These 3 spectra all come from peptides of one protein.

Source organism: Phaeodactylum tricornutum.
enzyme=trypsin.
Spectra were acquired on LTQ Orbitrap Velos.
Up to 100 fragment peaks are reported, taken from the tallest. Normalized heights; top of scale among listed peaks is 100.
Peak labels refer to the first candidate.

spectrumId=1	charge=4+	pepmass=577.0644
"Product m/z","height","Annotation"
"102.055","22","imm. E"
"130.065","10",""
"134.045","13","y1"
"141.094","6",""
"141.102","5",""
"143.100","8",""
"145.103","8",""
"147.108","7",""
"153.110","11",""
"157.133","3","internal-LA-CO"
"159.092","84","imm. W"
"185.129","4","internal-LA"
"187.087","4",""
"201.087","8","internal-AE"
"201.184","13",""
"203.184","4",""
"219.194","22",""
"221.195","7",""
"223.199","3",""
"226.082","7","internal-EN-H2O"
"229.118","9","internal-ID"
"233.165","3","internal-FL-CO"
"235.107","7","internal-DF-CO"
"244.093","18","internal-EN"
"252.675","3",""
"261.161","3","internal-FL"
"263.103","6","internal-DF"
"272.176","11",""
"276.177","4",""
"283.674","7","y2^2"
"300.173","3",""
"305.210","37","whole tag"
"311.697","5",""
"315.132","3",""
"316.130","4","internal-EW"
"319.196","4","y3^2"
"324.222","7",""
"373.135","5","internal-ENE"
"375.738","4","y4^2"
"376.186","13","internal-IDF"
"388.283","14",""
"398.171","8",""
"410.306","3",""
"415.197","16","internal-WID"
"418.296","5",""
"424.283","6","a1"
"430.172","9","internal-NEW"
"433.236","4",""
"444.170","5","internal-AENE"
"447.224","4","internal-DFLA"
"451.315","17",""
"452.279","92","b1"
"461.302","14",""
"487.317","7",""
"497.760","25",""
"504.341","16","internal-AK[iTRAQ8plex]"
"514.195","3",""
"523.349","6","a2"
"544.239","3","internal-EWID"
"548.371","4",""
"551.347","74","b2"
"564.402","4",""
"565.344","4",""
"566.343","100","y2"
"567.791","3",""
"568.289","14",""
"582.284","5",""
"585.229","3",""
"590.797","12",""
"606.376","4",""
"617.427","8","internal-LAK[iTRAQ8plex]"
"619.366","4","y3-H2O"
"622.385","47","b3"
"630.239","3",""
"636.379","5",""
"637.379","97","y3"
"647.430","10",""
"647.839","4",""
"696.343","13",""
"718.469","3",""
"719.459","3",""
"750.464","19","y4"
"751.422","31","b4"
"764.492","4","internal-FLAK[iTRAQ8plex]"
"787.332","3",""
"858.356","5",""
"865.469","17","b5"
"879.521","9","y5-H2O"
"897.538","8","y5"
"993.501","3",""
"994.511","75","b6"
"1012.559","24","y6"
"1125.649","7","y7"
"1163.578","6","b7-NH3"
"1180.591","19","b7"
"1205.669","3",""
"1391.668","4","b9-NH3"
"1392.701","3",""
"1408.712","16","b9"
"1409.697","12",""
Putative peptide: [iTRAQ8plex]-FVAENEWIDFLAK[iTRAQ8plex]D [secure]

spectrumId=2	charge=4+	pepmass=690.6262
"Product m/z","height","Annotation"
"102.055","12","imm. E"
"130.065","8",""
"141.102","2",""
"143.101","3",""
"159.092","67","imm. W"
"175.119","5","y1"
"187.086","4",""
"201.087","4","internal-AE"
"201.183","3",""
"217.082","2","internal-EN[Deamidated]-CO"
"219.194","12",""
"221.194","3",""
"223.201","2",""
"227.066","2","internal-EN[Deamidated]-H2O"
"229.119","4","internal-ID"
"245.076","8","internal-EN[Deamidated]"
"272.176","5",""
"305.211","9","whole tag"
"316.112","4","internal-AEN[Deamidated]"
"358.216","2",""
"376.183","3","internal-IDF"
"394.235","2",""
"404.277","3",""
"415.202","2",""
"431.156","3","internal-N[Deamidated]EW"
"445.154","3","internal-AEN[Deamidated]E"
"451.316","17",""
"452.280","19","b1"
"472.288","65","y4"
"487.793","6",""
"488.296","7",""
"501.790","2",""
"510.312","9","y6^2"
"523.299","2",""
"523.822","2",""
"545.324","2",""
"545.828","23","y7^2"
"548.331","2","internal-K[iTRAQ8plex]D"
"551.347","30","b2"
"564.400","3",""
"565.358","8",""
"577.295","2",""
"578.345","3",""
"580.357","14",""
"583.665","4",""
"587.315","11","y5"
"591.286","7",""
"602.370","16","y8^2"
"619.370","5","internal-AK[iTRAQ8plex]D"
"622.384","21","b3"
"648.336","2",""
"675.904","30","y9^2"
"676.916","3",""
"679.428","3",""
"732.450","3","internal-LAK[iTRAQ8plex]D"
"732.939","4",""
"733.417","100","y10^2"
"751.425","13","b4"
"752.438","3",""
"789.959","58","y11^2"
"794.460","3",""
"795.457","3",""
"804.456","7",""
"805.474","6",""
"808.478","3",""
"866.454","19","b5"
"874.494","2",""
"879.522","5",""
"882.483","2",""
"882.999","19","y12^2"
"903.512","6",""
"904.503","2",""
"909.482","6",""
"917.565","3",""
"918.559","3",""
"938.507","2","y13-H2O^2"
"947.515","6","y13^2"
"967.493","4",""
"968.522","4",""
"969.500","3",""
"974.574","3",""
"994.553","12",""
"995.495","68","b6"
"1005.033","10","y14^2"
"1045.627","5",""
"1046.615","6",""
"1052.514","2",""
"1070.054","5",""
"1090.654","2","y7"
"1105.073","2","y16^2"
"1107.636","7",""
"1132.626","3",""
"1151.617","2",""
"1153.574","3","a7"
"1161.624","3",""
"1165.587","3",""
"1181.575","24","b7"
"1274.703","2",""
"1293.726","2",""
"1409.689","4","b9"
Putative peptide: [iTRAQ8plex]-FVAEN[Deamidated]EWIDFLAK[iTRAQ8plex]DPSIR [secure]

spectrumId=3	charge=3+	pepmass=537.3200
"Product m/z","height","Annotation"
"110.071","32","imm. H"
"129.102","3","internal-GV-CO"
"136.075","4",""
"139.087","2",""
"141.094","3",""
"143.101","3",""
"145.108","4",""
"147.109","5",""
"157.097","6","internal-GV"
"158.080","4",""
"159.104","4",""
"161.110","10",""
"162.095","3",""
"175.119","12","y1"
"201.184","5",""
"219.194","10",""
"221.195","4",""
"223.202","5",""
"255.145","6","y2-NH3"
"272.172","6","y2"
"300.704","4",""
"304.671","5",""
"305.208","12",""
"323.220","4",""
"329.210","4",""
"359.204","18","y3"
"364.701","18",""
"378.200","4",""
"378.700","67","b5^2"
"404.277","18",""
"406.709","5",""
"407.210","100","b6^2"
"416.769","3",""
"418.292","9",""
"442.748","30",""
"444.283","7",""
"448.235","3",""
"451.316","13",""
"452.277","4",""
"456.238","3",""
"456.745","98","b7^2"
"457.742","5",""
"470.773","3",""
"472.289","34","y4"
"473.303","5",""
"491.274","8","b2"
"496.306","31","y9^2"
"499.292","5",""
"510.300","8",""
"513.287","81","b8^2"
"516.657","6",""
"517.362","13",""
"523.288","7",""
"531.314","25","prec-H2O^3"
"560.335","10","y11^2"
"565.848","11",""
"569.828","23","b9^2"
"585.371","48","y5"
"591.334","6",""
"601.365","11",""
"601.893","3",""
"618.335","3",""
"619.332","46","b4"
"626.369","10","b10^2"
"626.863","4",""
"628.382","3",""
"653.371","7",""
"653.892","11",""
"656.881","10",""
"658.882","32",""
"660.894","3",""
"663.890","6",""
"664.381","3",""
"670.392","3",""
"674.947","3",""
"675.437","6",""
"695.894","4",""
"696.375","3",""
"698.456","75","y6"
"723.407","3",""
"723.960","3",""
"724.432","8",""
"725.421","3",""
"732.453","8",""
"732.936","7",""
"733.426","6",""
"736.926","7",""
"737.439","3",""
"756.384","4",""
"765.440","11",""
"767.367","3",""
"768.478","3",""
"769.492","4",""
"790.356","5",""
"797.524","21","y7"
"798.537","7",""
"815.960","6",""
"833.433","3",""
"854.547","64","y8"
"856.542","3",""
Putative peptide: [iTRAQ8plex]-GEGAHGVLILSPR [secure]

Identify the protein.
phosphoserine transaminase (PTTT1_LOCUS269, A0A8J9WZU8).

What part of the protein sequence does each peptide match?
GEGAHGVLILSPR (192-204), FVAENEWIDFLAKD (283-296), FVAENEWIDFLAKDPSIR (283-300).

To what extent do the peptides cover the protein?
The sequence coverage is 31 of 372 residues, equal to 8%.